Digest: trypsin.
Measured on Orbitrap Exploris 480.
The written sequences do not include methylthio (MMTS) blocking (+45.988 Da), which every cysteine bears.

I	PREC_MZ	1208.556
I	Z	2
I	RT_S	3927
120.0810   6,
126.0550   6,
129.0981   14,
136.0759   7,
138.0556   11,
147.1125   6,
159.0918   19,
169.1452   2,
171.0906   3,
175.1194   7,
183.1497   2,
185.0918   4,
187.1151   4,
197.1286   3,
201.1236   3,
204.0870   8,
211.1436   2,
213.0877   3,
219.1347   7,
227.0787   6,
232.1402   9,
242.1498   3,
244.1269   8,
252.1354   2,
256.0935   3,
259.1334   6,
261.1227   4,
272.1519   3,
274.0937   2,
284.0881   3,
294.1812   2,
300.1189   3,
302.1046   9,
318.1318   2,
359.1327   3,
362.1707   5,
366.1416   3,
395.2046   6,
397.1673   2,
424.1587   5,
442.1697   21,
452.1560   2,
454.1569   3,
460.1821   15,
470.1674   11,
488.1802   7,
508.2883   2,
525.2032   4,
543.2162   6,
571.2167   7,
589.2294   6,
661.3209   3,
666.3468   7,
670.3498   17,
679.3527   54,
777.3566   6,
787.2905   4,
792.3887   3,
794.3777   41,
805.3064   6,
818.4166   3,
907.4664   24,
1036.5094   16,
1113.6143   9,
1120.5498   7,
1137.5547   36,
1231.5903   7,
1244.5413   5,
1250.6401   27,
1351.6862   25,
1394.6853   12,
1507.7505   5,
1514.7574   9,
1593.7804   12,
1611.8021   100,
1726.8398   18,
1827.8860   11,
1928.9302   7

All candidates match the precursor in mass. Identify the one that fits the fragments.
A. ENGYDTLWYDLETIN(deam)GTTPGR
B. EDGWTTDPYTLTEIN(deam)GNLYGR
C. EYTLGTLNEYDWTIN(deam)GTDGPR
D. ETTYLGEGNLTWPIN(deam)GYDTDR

Option B.

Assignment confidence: high
Annotated peaks: Imm-Y 136.0759, Imm-W 159.0918, y1 175.1194, internal-DP-CO 185.0918, internal-DP 213.0877, y2 232.1402, internal-PY 261.1227, b3-H2O 284.0881, internal-TTD-H2O 300.1189, internal-TTD 318.1318, internal-PYT 362.1707, y3 395.2046, a4 460.1821, b4-H2O 470.1674, b4 488.1802, y4 508.2883, b5-H2O 571.2167, b5 589.2294, y6 679.3527, y7-NH3 777.3566, b7-H2O 787.2905, y7 794.3777, b7 805.3064, y8 907.4664, y9 1036.5094, y10 1137.5547, y11 1250.6401, y12 1351.6862, y13 1514.7574, y14-H2O 1593.7804, y14 1611.8021, y15 1726.8398, y16 1827.8860, y17 1928.9302